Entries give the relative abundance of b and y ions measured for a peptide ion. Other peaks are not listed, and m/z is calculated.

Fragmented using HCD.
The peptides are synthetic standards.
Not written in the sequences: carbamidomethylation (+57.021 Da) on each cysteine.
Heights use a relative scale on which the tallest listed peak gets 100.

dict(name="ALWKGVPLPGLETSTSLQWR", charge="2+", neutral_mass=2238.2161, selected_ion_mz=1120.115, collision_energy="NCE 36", moz=[175.119,185.128,371.208,489.257,556.324,655.393,687.854,935.015,978.500,1107.543,1277.648,1374.701,1487.785,1584.838,1683.906,1740.928], i=[9.2,5.1,10.3,3.5,23.0,13.3,4.4,3.7,16.4,5.6,5.7,42.7,5.2,100.0,5.2,16.5], ann=["y(1)","b(2)","b(3)","y(3)","b(5)","b(6)","y(12)++","y(17)++","y(8)","y(9)","y(11)","y(12)","y(13)","y(14)","y(15)","y(16)"])

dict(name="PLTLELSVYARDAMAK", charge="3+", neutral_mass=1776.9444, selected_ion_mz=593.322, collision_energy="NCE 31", moz=[147.113,211.144,218.150,312.192,349.190,420.228,556.282,612.824,677.345,733.887,762.393,784.411,840.953,925.456,1024.524,1111.556,1353.683], i=[39.6,48.0,12.2,15.8,4.7,8.2,12.9,19.2,25.5,32.3,8.5,100.0,32.7,13.0,5.3,9.7,4.3], ann=["y(1)","b(2)","y(2)","b(3)","y(3)","y(4)","y(10)++","y(11)++","y(12)++","y(13)++","y(7)","y(14)++","y(15)++","y(8)","y(9)","y(10)","y(12)"])

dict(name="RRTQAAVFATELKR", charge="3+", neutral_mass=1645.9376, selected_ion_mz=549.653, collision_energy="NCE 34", moz=[157.108,175.119,207.632,271.662,303.214,307.180,323.698,342.699,359.216,392.233,416.298,432.751,465.767,482.285,501.286,545.341,551.809,616.331,646.388,672.873,684.390,717.425,736.920,745.926,783.458,864.494,963.562,1034.599], i=[4.8,100.0,4.0,4.9,3.9,8.4,5.0,30.0,5.8,26.7,19.6,13.2,20.4,3.8,17.4,11.2,5.6,54.2,34.8,14.5,5.0,42.8,38.1,5.7,7.1,42.4,10.7,7.2], ann=["b(2)++","y(1)","b(3)++","b(4)++","y(2)","b(5)++","y(5)++","b(6)++","y(6)++","b(7)++","y(3)","y(7)++","b(8)++","y(8)++","b(9)++","y(4)","b(10)++","b(11)++","y(5)","b(12)++","b(6)","y(6)","b(13)++","y(13)++","b(7)","y(7)","y(8)","y(9)"])

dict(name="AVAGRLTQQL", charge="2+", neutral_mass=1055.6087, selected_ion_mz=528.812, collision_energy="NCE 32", moz=[132.102,171.113,242.150,260.160,388.219,399.235,455.272,463.264,568.357,669.404,758.452,797.463,815.473,886.510,925.521,985.579], i=[5.7,36.5,19.5,6.3,0.7,0.9,4.7,1.1,4.1,11.1,2.0,35.4,17.6,100.0,9.1,1.1], ann=["y(1)","b(2)","b(3)","y(2)","y(3)","b(8)++","b(5)","b(9)++","b(6)","b(7)","y(6)","b(8)","y(7)","y(8)","b(9)","y(9)"])